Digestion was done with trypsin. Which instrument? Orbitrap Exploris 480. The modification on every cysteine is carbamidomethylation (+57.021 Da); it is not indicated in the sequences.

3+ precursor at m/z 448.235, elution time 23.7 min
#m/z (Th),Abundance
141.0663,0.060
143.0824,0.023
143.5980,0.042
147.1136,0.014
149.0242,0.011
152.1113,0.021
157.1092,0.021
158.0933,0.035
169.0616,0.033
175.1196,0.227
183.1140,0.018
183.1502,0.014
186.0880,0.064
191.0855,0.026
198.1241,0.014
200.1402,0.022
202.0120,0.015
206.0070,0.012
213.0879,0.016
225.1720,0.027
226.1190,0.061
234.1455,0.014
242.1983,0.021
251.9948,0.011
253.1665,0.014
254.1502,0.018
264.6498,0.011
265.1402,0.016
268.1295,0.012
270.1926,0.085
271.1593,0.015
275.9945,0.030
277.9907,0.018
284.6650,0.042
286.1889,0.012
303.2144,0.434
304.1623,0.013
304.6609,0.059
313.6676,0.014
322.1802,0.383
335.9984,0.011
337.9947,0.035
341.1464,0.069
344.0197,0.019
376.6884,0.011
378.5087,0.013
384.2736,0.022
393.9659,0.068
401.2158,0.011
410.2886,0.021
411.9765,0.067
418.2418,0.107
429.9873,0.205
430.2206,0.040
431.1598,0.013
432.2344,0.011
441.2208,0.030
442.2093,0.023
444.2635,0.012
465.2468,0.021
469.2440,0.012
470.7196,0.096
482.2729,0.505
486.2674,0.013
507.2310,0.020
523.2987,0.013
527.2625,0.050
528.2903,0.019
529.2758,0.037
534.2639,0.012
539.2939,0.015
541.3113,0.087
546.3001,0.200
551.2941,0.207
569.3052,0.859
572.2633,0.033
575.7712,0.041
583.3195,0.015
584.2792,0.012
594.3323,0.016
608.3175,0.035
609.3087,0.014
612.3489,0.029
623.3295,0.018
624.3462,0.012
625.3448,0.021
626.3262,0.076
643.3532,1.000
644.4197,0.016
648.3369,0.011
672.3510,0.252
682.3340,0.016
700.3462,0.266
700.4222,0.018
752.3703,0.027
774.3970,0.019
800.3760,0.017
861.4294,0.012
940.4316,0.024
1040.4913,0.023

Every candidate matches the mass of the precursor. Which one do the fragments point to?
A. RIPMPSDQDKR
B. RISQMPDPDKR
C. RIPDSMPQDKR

RIPDSMPQDKR, option C. How many b and y ions does each candidate match? 7 for A, 6 for B and 14 for C.

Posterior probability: 99%
Ion assignments:
175.12: y1
303.21: y2
152.11: y2^2
418.24: y3
546.30: y4
643.35: y5
322.18: y5^2
774.40: y6
861.43: y7
270.19: b2
482.27: b4
569.31: b5
700.35: b6
1040.49: b9
157.11: y1-H2O
158.09: y1-NH3
286.19: y2-NH3
143.60: y2-NH3^2
401.22: y3-NH3
528.29: y4-H2O
529.28: y4-NH3
264.65: y4-H2O^2
265.14: y4-NH3^2
625.34: y5-H2O
626.33: y5-NH3
313.67: y5-NH3^2
253.17: b2-NH3
465.25: b4-NH3
551.29: b5-H2O
682.33: b6-H2O
242.20: a2
541.31: a5
672.35: a6
198.12: int. PQ-CO
213.09: int. PD
226.12: int. PQ
341.15: int. PQD
431.16: int. PDSM
469.24: int. PQDK